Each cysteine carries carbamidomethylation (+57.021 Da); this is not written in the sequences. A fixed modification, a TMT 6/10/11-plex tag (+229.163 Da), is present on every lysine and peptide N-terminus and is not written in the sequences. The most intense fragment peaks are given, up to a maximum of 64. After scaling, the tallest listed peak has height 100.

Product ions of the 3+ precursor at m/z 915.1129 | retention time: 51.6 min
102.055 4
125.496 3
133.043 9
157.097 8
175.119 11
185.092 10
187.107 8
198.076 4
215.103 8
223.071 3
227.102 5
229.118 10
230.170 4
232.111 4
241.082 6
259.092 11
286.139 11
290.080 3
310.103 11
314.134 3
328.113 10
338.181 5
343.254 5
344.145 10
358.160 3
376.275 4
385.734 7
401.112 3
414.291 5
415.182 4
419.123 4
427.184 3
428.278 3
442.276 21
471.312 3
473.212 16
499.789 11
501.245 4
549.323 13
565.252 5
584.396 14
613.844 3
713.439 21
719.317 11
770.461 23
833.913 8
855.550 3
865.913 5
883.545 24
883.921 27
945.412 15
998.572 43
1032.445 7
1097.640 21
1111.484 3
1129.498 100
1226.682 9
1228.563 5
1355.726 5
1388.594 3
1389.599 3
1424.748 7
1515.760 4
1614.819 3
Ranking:
1. IAGLEGIDVEECVPSPESMYYR (very high, 99%)
Mods: only the fixed ones | Molecular formula: C117[13C]4H188N27[15N]O40S2 | Calculated mass: 2742.3084 Da | Precursor error: +3.1 ppm | Share of listed intensity explained: 77% | Bond coverage: 19 of 21 | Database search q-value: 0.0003 | Observed mass: 2742.317 Da
Fragment matches: 1129.498 [y(9)], 998.572 [b(8)], 883.545 [b(7)], 770.461 [b(6)], 1097.640 [b(9)], 713.439 [b(5)], 473.212 [y(7)++], 945.412 [y(7)], 584.396 [b(4)], 719.317 [y(5)], 286.139 [internal GID], 259.092 [internal EE], 175.119 [y(1)], 229.118 [internal ID], 185.092 [internal PS], 344.145 [internal DVE], 133.043 [imm(C(cam))], 1226.682 [b(10)], 157.097 [internal PS-CO], 187.107 [internal DV-CO], 215.103 [internal DV], 1032.445 [y(8)], 241.082 [internal EE-H2O], 227.102 [internal PE], 1355.726 [b(11)], 338.181 [y(2)], 343.254 [b(1)], 1228.563 [y(10)], 565.252 [y(9)++], 414.291 [b(2)], 1515.760 [b(12)], 415.182 [internal EGID], 501.245 [y(3)], 102.055 [imm(E)], 419.123 [internal EEC], 230.170 [whole tag], 1389.599 [y(11) isotope], 1111.484 [y(9)-H2O], 1388.594 [y(11)], 1614.819 [b(13)], 401.112 [internal EEC-H2O], 471.312 [b(3)], 314.134 [internal SPE], 855.550 [a(7)], 290.080 [internal EC], 358.160 [internal VEE]

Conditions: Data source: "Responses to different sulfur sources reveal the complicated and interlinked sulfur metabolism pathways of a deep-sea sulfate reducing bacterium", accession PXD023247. The biological source of the sample is Oceanidesulfovibrio marinus. Sample details: run type: fraction series; strain: CS1; material: cells. enzyme=trypsin. The peptide ions were fragmented by HCD; the mass spectrometer was Q Exactive Plus.